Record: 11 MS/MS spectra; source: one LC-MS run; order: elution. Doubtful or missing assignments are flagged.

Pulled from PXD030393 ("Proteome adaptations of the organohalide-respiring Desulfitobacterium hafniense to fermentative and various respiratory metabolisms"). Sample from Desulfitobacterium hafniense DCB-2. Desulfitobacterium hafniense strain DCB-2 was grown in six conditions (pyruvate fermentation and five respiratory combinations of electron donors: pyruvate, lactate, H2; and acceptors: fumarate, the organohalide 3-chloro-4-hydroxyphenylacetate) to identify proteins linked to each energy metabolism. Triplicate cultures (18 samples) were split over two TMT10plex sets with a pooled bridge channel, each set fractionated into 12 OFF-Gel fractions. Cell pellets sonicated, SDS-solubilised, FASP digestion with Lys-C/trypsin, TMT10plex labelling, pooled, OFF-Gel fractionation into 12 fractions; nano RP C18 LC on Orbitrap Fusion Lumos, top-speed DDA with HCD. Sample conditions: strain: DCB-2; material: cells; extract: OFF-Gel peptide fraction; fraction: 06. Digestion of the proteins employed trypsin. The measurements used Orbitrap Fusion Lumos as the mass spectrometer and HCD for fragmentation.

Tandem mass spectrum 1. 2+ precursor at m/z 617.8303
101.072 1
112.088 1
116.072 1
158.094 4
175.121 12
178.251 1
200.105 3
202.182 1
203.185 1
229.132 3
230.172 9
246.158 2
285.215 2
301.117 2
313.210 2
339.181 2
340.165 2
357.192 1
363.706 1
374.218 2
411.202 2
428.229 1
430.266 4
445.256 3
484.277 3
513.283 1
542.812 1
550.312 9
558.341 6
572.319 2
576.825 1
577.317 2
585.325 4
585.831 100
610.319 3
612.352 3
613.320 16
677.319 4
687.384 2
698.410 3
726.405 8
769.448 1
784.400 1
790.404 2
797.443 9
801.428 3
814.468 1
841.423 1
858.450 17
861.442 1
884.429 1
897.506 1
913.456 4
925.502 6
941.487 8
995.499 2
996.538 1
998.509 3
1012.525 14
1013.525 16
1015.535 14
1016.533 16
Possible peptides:
- (+229.16)-M(+15.99)GNEIAQAR	confident
PTMs: a TMT 6/10/11-plex tag on the N-terminus and oxidation on M1
Formula: C47[13C]4H88N15[15N]O17S
Share of listed intensity explained: 62%
Taxon: Desulfitobacterium hafniense
Identified fragments:
101.072 1 imm(Q)
112.088 1 imm(R-NH3)
116.072 1 ?
158.094 4 y(1)-NH3
175.121 12 y(1)
178.251 1 ?
200.105 3 ?
202.182 1 ?
203.185 1 ?
229.132 3 y(2)-NH3
230.172 9 tag ion
246.158 2 y(2)
285.215 2 ?
301.117 2 ?
313.210 2 ?
339.181 2 ?
340.165 2 ?
357.192 1 y(3)-NH3
363.706 1 ?
374.218 2 y(3)
411.202 2 ?
428.229 1 y(4)-NH3
430.266 4 ?
445.256 3 y(4)
484.277 3 b(3)-CH4SO
513.283 1 ?
542.812 1 ?
550.312 9 ?
558.341 6 y(5)
572.319 2 ?
576.825 1 ?
577.317 2 ?
585.325 4 ?
585.831 100 precursor-CH4SO^2
610.319 3 ?
612.352 3 ?
613.320 16 b(4)-CH4SO
677.319 4 b(4)
687.384 2 y(6)
698.410 3 ?
726.405 8 b(5)-CH4SO
769.448 1 ?
784.400 1 y(7)-NH3
790.404 2 b(5)
797.443 9 b(6)-CH4SO
801.428 3 y(7)
814.468 1 ?
841.423 1 y(8)-NH3
858.450 17 y(8)
861.442 1 b(6)
884.429 1 ?
897.506 1 ?
913.456 4 ?
925.502 6 b(7)-CH4SO
941.487 8 ?
995.499 2 ?
996.538 1 b(8)-CH4SO
998.509 3 ?
1012.525 14 ?
1013.525 16 ?
1015.535 14 ?
1016.533 16 ?

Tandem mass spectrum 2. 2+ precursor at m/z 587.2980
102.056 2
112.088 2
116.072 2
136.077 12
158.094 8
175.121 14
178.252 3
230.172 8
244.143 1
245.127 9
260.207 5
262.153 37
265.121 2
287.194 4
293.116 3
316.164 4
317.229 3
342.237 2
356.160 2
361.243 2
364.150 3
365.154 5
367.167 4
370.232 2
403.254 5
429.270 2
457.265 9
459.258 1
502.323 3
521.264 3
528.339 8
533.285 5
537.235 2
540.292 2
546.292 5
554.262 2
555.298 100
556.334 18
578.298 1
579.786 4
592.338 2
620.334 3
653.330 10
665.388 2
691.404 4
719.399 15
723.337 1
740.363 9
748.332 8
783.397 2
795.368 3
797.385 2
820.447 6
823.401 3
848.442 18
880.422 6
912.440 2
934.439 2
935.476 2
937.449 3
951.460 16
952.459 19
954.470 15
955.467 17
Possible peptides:
- (+229.16)-GM(+15.99)SVYESR	confident
PTMs: a TMT 6/10/11-plex tag on the N-terminus and oxidation on M2
Formula: C46[13C]4H81N12[15N]O17S
Share of listed intensity explained: 63%
Taxon: Desulfitobacterium hafniense
Identified fragments:
102.056 2 imm(E)
112.088 2 imm(R-NH3)
116.072 2 ?
136.077 12 imm(Y)
158.094 8 y(1)-NH3
175.121 14 y(1)
178.252 3 ?
230.172 8 tag ion
244.143 1 y(2)-H2O
245.127 9 y(2)-NH3
260.207 5 ?
262.153 37 y(2)
265.121 2 ?
287.194 4 b(1)
293.116 3 ?
316.164 4 ?
317.229 3 ?
342.237 2 ?
356.160 2 ?
361.243 2 ?
364.150 3 ?
365.154 5 ?
367.167 4 ?
370.232 2 b(2)-CH4SO
403.254 5 ?
429.270 2 ?
457.265 9 b(3)-CH4SO
459.258 1 ?
502.323 3 ?
521.264 3 b(3)
528.339 8 ?
533.285 5 ?
537.235 2 y(4)-NH3
540.292 2 ?
546.292 5 ?
554.262 2 y(4)
555.298 100 precursor-CH4SO^2
556.334 18 b(4)-CH4SO
578.298 1 precursor-H2O^2
579.786 4 ?
592.338 2 a(4)
620.334 3 b(4)
653.330 10 y(5)
665.388 2 ?
691.404 4 ?
719.399 15 b(5)-CH4SO
723.337 1 y(6)-NH3
740.363 9 y(6)
748.332 8 ?
783.397 2 b(5)
795.368 3 ?
797.385 2 ?
820.447 6 ?
823.401 3 y(7)-CH4SO
848.442 18 b(6)-CH4SO
880.422 6 ?
912.440 2 b(6)
934.439 2 ?
935.476 2 b(7)-CH4SO
937.449 3 ?
951.460 16 ?
952.459 19 ?
954.470 15 ?
955.467 17 ?

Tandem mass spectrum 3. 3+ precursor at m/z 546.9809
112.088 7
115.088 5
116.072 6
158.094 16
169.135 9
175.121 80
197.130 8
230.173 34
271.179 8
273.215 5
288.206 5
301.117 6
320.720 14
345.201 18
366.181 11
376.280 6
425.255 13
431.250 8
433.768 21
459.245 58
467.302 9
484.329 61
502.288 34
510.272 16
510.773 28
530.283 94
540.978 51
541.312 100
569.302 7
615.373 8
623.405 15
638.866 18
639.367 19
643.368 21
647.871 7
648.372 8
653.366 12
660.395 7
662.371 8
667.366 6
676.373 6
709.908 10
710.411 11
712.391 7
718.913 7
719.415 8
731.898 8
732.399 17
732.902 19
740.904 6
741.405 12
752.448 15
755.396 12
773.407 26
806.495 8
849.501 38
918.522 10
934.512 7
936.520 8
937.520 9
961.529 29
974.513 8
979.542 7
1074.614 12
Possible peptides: unidentified

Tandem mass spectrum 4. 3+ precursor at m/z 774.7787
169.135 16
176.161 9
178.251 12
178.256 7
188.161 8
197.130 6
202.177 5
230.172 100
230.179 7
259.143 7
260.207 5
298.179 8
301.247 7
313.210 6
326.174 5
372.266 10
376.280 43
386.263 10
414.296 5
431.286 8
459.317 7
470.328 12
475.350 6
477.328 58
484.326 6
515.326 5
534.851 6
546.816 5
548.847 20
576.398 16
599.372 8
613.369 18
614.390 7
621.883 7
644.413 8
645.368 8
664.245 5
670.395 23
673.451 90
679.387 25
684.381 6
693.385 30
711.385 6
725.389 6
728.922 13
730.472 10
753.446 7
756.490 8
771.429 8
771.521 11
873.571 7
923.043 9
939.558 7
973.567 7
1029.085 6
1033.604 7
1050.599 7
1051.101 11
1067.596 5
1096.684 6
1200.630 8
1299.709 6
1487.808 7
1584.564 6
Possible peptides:
- (+229.16)-M(+15.99)TK(+229.16)PVEEC(+57.02)VTPVTK(+229.16)	confident
PTMs: a TMT 6/10/11-plex tag on the N-terminus, oxidation on M1, a TMT 6/10/11-plex tag on K3, carbamidomethylation on C8 and a TMT 6/10/11-plex tag on K14
Formula: C93[13C]12H179N20[15N]3O30S2
Share of listed intensity explained: 50%
Taxon: Desulfitobacterium hafniense
Identified fragments:
169.135 16 ?
176.161 9 ?
178.251 12 ?
178.256 7 ?
188.161 8 ?
197.130 6 ?
202.177 5 ?
230.172 100 tag ion
230.179 7 ?
259.143 7 ?
260.207 5 ?
298.179 8 int. VTP
301.247 7 ?
313.210 6 ?
326.174 5 int. PVE
372.266 10 ?
376.280 43 y(1)
386.263 10 ?
414.296 5 ?
431.286 8 ?
459.317 7 y(2)-H2O
470.328 12 ?
475.350 6 ?
477.328 58 y(2)
484.326 6 ?
515.326 5 ?
534.851 6 ?
546.816 5 ?
548.847 20 ?
576.398 16 y(3)
599.372 8 ?
613.369 18 ?
614.390 7 ?
621.883 7 ?
644.413 8 ?
645.368 8 b(7)^2
664.245 5 ?
670.395 23 ?
673.451 90 y(4)
679.387 25 ?
684.381 6 ?
693.385 30 ?
711.385 6 ?
725.389 6 b(8)^2
728.922 13 ?
730.472 10 ?
753.446 7 precursor-CH4SO^3
756.490 8 y(5)-H2O
771.429 8 ?
771.521 11 b(3)-CH4SO
873.571 7 y(6)
923.043 9 y(12)^2
939.558 7 ?
973.567 7 y(13)^2
1029.085 6 ?
1033.604 7 y(7)
1050.599 7 ?
1051.101 11 ?
1067.596 5 ?
1096.684 6 b(6)-CH4SO
1200.630 8 ?
1299.709 6 ?
1487.808 7 y(11)
1584.564 6 ?

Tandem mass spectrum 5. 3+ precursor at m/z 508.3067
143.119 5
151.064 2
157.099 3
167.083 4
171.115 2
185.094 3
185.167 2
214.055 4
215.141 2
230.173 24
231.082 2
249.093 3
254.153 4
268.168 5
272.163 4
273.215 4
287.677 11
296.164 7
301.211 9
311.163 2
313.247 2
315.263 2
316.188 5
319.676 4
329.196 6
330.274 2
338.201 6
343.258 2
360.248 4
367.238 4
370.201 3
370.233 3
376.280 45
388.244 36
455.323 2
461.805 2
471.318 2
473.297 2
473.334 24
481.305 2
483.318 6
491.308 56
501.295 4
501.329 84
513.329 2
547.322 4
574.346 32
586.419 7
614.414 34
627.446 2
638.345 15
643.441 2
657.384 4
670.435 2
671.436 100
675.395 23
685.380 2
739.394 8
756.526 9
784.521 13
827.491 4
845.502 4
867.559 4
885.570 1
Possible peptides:
- (+229.16)-ASLIGLTM(+15.99)DK(+229.16)	confident
PTMs: a TMT 6/10/11-plex tag on the N-terminus, oxidation on M8 and a TMT 6/10/11-plex tag on K10
Formula: C61[13C]8H121N13[15N]2O20S
Share of listed intensity explained: 88%
Taxon: Desulfitobacterium hafniense
Identified fragments:
143.119 5 int. IG-CO
151.064 2 ?
157.099 3 ?
167.083 4 ?
171.115 2 int. IG
185.094 3 ?
185.167 2 ?
214.055 4 ?
215.141 2 int. LT
230.173 24 tag ion
231.082 2 int. TM(+15.99)-H2O
249.093 3 int. TM(+15.99)
254.153 4 int. GLT-H2O
268.168 5 ?
272.163 4 int. GLT
273.215 4 a(1)
287.677 11 y(3)-CH4SO^2
296.164 7 ?
301.211 9 b(1)
311.163 2 y(3)-NH3^2
313.247 2 ?
315.263 2 ?
316.188 5 ?
319.676 4 y(3)^2
329.196 6 ?
330.274 2 ?
338.201 6 y(4)-CH4SO^2
343.258 2 ?
360.248 4 a(2)
367.238 4 ?
370.201 3 y(4)^2
370.233 3 b(2)-H2O
376.280 45 y(1)
388.244 36 b(2)
455.323 2 ?
461.805 2 ?
471.318 2 ?
473.297 2 y(2)-H2O
473.334 24 a(3)
481.305 2 ?
483.318 6 b(3)-H2O
491.308 56 y(2)
501.295 4 ?
501.329 84 b(3)
513.329 2 ?
547.322 4 ?
574.346 32 y(3)-CH4SO
586.419 7 a(4)
614.414 34 b(4)
627.446 2 ?
638.345 15 y(3)
643.441 2 a(5)
657.384 4 ?
670.435 2 ?
671.436 100 b(5)
675.395 23 y(4)-CH4SO
685.380 2 ?
739.394 8 y(4)
756.526 9 a(6)
784.521 13 b(6)
827.491 4 ?
845.502 4 y(6)-CH4SO
867.559 4 b(7)-H2O
885.570 1 b(7)

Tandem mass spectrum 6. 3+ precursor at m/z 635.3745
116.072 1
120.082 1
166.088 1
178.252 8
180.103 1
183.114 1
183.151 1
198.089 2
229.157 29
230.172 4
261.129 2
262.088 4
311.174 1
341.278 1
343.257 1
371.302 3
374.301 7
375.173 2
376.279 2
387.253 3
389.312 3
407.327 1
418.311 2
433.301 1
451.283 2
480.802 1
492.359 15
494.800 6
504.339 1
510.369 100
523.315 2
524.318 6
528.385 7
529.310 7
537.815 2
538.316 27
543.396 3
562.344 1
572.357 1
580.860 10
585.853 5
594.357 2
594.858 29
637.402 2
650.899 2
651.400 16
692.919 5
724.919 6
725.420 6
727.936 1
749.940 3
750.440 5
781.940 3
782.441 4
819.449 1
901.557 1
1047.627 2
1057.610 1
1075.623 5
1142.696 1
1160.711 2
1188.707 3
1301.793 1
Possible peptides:
- (+229.16)-K(+229.16)GEQSSIIM(+15.99)NIPL	confident
PTMs: a TMT 6/10/11-plex tag on the N-terminus, a TMT 6/10/11-plex tag on K1 and oxidation on M9
Formula: C78[13C]8H148N18[15N]2O25S
Share of listed intensity explained: 43%
Taxon: Desulfitobacterium hafniense
Identified fragments:
116.072 1 ?
120.082 1 ?
166.088 1 ?
178.252 8 ?
180.103 1 ?
183.114 1 ?
183.151 1 ?
198.089 2 ?
229.157 29 y(2)
230.172 4 tag ion
261.129 2 ?
262.088 4 ?
311.174 1 ?
341.278 1 ?
343.257 1 ?
371.302 3 ?
374.301 7 ?
375.173 2 int. IM(+15.99)N
376.279 2 ?
387.253 3 b(3)^2
389.312 3 ?
407.327 1 ?
418.311 2 ?
433.301 1 ?
451.283 2 b(4)^2
480.802 1 ?
492.359 15 ?
494.800 6 b(5)^2
504.339 1 ?
510.369 100 ?
523.315 2 ?
524.318 6 ?
528.385 7 ?
529.310 7 b(6)-H2O^2
537.815 2 ?
538.316 27 b(6)^2
543.396 3 ?
562.344 1 ?
572.357 1 ?
580.860 10 ?
585.853 5 b(7)-H2O^2
594.357 2 ?
594.858 29 b(7)^2
637.402 2 ?
650.899 2 ?
651.400 16 b(8)^2
692.919 5 ?
724.919 6 b(9)^2
725.420 6 b(9)^2 isotope
727.936 1 ?
749.940 3 ?
750.440 5 ?
781.940 3 b(10)^2
782.441 4 b(10)^2 isotope
819.449 1 ?
901.557 1 b(4)
1047.627 2 a(6)
1057.610 1 b(6)-H2O
1075.623 5 b(6)
1142.696 1 ?
1160.711 2 a(7)
1188.707 3 b(7)
1301.793 1 b(8)

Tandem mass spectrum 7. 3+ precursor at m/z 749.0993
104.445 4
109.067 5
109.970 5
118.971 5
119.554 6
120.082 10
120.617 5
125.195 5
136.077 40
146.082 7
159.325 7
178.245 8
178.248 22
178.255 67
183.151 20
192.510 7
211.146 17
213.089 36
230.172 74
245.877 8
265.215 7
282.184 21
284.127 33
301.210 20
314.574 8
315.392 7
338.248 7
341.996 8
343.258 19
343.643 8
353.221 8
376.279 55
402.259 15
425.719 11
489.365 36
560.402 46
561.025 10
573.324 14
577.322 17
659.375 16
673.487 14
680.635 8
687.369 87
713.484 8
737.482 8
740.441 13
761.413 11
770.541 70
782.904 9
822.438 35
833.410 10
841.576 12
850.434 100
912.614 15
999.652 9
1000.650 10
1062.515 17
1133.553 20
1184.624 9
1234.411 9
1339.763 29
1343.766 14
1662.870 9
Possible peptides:
- (+229.16)-ATGNNYPDALSAAPLALK(+229.16)	confident
PTMs: a TMT 6/10/11-plex tag on the N-terminus and a TMT 6/10/11-plex tag on K18
Formula: C95[13C]8H167N23[15N]2O30
Share of listed intensity explained: 68%
Taxon: Desulfitobacterium hafniense
Identified fragments:
104.445 4 ?
109.067 5 ?
109.970 5 ?
118.971 5 ?
119.554 6 ?
120.082 10 ?
120.617 5 ?
125.195 5 ?
136.077 40 imm(Y)
146.082 7 ?
159.325 7 ?
178.245 8 ?
178.248 22 ?
178.255 67 ?
183.151 20 int. PL-CO
192.510 7 ?
211.146 17 int. PL
213.089 36 int. PD
230.172 74 tag ion
245.877 8 ?
265.215 7 ?
282.184 21 int. APL
284.127 33 int. PDA
301.210 20 b(1)
314.574 8 ?
315.392 7 ?
338.248 7 ?
341.996 8 ?
343.258 19 ?
343.643 8 ?
353.221 8 int. AAPL
376.279 55 y(1)
402.259 15 b(2)
425.719 11 ?
489.365 36 y(2)
560.402 46 y(3)
561.025 10 ?
573.324 14 b(4)
577.322 17 ?
659.375 16 a(5)
673.487 14 y(4)
680.635 8 ?
687.369 87 b(5)
713.484 8 ?
737.482 8 ?
740.441 13 ?
761.413 11 ?
770.541 70 y(5)
782.904 9 ?
822.438 35 a(6)
833.410 10 b(6)-NH3
841.576 12 y(6)
850.434 100 b(6)
912.614 15 y(7)
999.652 9 y(8)
1000.650 10 y(8) isotope
1062.515 17 b(8)
1133.553 20 b(9)
1184.624 9 ?
1234.411 9 ?
1339.763 29 ?
1343.766 14 ?
1662.870 9 ?

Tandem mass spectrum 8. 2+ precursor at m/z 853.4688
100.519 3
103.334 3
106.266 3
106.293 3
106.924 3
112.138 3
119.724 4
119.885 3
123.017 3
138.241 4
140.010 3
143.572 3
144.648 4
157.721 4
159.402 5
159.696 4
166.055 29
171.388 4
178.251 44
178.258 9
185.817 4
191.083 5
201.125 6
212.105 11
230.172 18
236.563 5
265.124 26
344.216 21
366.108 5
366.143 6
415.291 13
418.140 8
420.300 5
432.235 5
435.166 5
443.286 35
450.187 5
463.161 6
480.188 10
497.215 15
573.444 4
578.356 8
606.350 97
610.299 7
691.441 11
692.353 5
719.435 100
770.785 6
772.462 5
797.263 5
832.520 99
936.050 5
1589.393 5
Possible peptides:
- (+229.16)-NVYILPNNGNIVM(+15.99)	confident
PTMs: a TMT 6/10/11-plex tag on the N-terminus and oxidation on M13
Formula: C73[13C]4H125N18[15N]O22S
Share of listed intensity explained: 70%
Taxon: Desulfitobacterium hafniense
Identified fragments:
100.519 3 ?
103.334 3 ?
106.266 3 ?
106.293 3 ?
106.924 3 ?
112.138 3 ?
119.724 4 ?
119.885 3 ?
123.017 3 ?
138.241 4 ?
140.010 3 ?
143.572 3 ?
144.648 4 ?
157.721 4 ?
159.402 5 ?
159.696 4 ?
166.055 29 y(1)
171.388 4 ?
178.251 44 ?
178.258 9 ?
185.817 4 ?
191.083 5 ?
201.125 6 y(2)-CH4SO
212.105 11 int. PN
230.172 18 tag ion
236.563 5 ?
265.124 26 y(2)
344.216 21 b(1)
366.108 5 ?
366.143 6 ?
415.291 13 a(2)
418.140 8 ?
420.300 5 ?
432.235 5 ?
435.166 5 ?
443.286 35 b(2)
450.187 5 ?
463.161 6 ?
480.188 10 ?
497.215 15 int. PNNGN
573.444 4 ?
578.356 8 a(3)
606.350 97 b(3)
610.299 7 int. PNNGNI
691.441 11 a(4)
692.353 5 ?
719.435 100 b(4)
770.785 6 ?
772.462 5 ?
797.263 5 ?
832.520 99 b(5)
936.050 5 ?
1589.393 5 ?

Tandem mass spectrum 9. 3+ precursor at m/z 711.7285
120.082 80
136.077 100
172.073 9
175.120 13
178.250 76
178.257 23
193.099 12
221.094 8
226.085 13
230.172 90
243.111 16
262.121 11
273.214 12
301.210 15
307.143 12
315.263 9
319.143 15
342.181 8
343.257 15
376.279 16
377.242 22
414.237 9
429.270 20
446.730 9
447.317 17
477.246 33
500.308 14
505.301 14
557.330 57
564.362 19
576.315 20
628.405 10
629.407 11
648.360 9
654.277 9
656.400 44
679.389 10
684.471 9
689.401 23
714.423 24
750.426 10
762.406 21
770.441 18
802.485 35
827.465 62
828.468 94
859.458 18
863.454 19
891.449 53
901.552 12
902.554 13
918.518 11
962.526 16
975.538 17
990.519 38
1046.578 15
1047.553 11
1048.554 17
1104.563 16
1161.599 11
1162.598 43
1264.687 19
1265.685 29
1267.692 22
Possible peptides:
- (+229.16)-LSW(+31.99)NEVNQVILVGGSTR	probable
PTMs: a TMT 6/10/11-plex tag on the N-terminus and dioxidation on W3
Formula: C90[13C]4H154N25[15N]O30
Share of listed intensity explained: 28%
Taxon: Desulfitobacterium hafniense
Identified fragments:
120.082 80 ?
136.077 100 ?
172.073 9 ?
175.120 13 y(1)
178.250 76 ?
178.257 23 ?
193.099 12 ?
221.094 8 ?
226.085 13 ?
230.172 90 tag ion
243.111 16 ?
262.121 11 ?
273.214 12 ?
301.210 15 ?
307.143 12 ?
315.263 9 a(1)
319.143 15 ?
342.181 8 ?
343.257 15 b(1)
376.279 16 ?
377.242 22 ?
414.237 9 ?
429.270 20 ?
446.730 9 ?
447.317 17 ?
477.246 33 y(5)
500.308 14 ?
505.301 14 ?
557.330 57 ?
564.362 19 ?
576.315 20 y(6)
628.405 10 ?
629.407 11 ?
648.360 9 b(3)
654.277 9 ?
656.400 44 ?
679.389 10 ?
684.471 9 ?
689.401 23 y(7)
714.423 24 ?
750.426 10 ?
762.406 21 b(4)
770.441 18 ?
802.485 35 y(8)
827.465 62 ?
828.468 94 ?
859.458 18 ?
863.454 19 a(5)
891.449 53 b(5)
901.552 12 y(9)
902.554 13 y(9) isotope
918.518 11 ?
962.526 16 a(6)
975.538 17 ?
990.519 38 b(6)
1046.578 15 ?
1047.553 11 ?
1048.554 17 ?
1104.563 16 b(7)
1161.599 11 ?
1162.598 43 ?
1264.687 19 ?
1265.685 29 ?
1267.692 22 ?

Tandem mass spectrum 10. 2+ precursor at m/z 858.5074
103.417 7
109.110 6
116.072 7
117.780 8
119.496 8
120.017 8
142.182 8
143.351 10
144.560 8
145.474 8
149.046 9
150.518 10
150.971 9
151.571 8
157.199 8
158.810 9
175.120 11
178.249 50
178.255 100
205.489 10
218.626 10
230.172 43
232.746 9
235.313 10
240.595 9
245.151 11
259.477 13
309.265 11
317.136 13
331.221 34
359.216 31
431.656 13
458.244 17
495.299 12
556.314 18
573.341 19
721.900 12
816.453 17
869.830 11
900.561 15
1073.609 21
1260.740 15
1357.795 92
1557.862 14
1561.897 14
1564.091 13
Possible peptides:
- (+229.16)-EPGLW(+3.99)LTIPLSTR	possible
Identified fragments:
103.417 7 ?
109.110 6 ?
116.072 7 ?
117.780 8 ?
119.496 8 ?
120.017 8 ?
142.182 8 ?
143.351 10 ?
144.560 8 ?
145.474 8 ?
149.046 9 ?
150.518 10 ?
150.971 9 ?
151.571 8 ?
157.199 8 ?
158.810 9 ?
175.120 11 y(1)
178.249 50 ?
178.255 100 ?
205.489 10 ?
218.626 10 ?
230.172 43 tag ion
232.746 9 ?
235.313 10 ?
240.595 9 ?
245.151 11 ?
259.477 13 ?
309.265 11 ?
317.136 13 ?
331.221 34 a(1)
359.216 31 b(1)
431.656 13 ?
458.244 17 int. PGLW(+3.99)
495.299 12 ?
556.314 18 y(5)-NH3
573.341 19 y(5)
721.900 12 ?
816.453 17 b(5)
869.830 11 ?
900.561 15 y(8)
1073.609 21 y(9)-NH3
1260.740 15 y(11)
1357.795 92 y(12)
1557.862 14 ?
1561.897 14 ?
1564.091 13 ?

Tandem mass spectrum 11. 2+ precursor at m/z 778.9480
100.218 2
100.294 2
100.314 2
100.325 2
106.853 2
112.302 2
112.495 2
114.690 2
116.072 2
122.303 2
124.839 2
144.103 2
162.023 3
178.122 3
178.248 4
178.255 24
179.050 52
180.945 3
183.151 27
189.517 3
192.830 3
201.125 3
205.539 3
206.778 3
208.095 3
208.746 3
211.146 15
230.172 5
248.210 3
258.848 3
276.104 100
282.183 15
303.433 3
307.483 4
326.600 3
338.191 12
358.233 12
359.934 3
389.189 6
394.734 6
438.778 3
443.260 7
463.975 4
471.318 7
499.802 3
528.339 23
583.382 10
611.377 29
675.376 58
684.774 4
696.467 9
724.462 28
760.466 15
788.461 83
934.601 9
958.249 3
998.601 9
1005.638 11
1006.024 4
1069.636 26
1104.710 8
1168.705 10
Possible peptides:
- (+229.16)-QLGM(+15.99)IPIAVLPC(+57.02)	confident
PTMs: a TMT 6/10/11-plex tag on the N-terminus, oxidation on M4 and carbamidomethylation on C12
Formula: C67[13C]4H122N15[15N]O18S2
Share of listed intensity explained: 77%
Taxon: Desulfitobacterium hafniense
Identified fragments:
100.218 2 ?
100.294 2 ?
100.314 2 ?
100.325 2 ?
106.853 2 ?
112.302 2 ?
112.495 2 ?
114.690 2 ?
116.072 2 ?
122.303 2 ?
124.839 2 ?
144.103 2 ?
162.023 3 ?
178.122 3 ?
178.248 4 ?
178.255 24 ?
179.050 52 y(1)
180.945 3 ?
183.151 27 int. IP-CO
189.517 3 ?
192.830 3 ?
201.125 3 ?
205.539 3 ?
206.778 3 ?
208.095 3 ?
208.746 3 ?
211.146 15 int. IP
230.172 5 tag ion
248.210 3 ?
258.848 3 ?
276.104 100 y(2)
282.183 15 int. PIA
303.433 3 ?
307.483 4 ?
326.600 3 ?
338.191 12 ?
358.233 12 b(1)
359.934 3 ?
389.189 6 y(3)
394.734 6 ?
438.778 3 ?
443.260 7 ?
463.975 4 ?
471.318 7 b(2)
499.802 3 ?
528.339 23 b(3)
583.382 10 ?
611.377 29 b(4)-CH4SO
675.376 58 b(4)
684.774 4 ?
696.467 9 ?
724.462 28 b(5)-CH4SO
760.466 15 a(5)
788.461 83 b(5)
934.601 9 b(7)-CH4SO
958.249 3 ?
998.601 9 b(7)
1005.638 11 b(8)-CH4SO
1006.024 4 ?
1069.636 26 b(8)
1104.710 8 b(9)-CH4SO
1168.705 10 b(9)